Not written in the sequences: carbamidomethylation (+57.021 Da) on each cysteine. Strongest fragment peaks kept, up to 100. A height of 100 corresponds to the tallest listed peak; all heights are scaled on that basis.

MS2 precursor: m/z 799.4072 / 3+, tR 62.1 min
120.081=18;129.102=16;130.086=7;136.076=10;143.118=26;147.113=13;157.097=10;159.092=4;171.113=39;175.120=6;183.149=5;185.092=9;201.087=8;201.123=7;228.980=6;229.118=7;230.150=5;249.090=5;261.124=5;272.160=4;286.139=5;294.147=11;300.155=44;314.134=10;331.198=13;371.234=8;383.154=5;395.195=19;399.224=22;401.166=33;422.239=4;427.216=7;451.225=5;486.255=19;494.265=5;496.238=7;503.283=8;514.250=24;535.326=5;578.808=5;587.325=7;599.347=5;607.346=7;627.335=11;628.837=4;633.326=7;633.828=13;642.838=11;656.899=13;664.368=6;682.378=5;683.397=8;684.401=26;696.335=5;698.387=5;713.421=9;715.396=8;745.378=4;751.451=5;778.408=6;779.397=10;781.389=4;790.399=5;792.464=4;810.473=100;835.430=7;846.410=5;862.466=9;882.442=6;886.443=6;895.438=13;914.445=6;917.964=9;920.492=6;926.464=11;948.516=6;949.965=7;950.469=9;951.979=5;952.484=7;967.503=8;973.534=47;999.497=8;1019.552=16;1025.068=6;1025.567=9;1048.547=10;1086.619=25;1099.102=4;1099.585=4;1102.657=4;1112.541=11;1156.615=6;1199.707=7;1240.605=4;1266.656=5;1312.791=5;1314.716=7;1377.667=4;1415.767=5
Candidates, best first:
* VAEVVAHELAHQWFGN(+0.98)LVTM(+15.99)K	95%
Mods: deamidation on N16 and oxidation on M20; Precursor error: +0.1 ppm; Share of listed intensity explained: 45%; Bond coverage: 17 of 20; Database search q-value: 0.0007; Observed mass: 2395.200 Da; Stretches of unproven order: V1-A2, H7-E8, G15-N16
Interpreted peaks: 120.081 is Imm-F; 129.102 is y1-H2O; 130.086 is y1-NH3; 143.118 is a2; 147.113 is y1; 159.092 is Imm-W; 171.113 is b2; 230.150 is y2-CH4SO; 272.160 is a3; 286.139 is internal-GN(+0.98)L; 294.147 is y2; 300.155 is b3; 331.198 is y3-CH4SO; 395.195 is y3; 399.224 is b4; 494.265 is y4; 578.808 is b11 2+; 607.346 is y5; 633.828 is b12-H2O 2+; 642.838 is b12 2+; 715.396 is y7-CH4SO; 779.397 is y7; 781.389 is y13 2+; 835.430 is b8; 862.466 is y8-CH4SO; 882.442 is y15-CH4SO 2+; 895.438 is b16 2+; 914.445 is y15 2+; 917.964 is y16-CH4SO 2+; 926.464 is y8; 948.516 is b9; 949.965 is y16 2+; 950.469 is y16 2+ M+1; 951.979 is b17 2+; 952.484 is b17 2+ M+1; 967.503 is y17-CH4SO 2+; 999.497 is y17 2+; 1019.552 is b10; 1048.547 is y9-CH4SO; 1112.541 is y9; 1156.615 is b11; 1240.605 is y10; 1266.656 is b12-H2O; 1377.667 is y11

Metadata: The digest was prepared with trypsin. Fragment spectra were generated by HCD and measured on Orbitrap Exploris 480.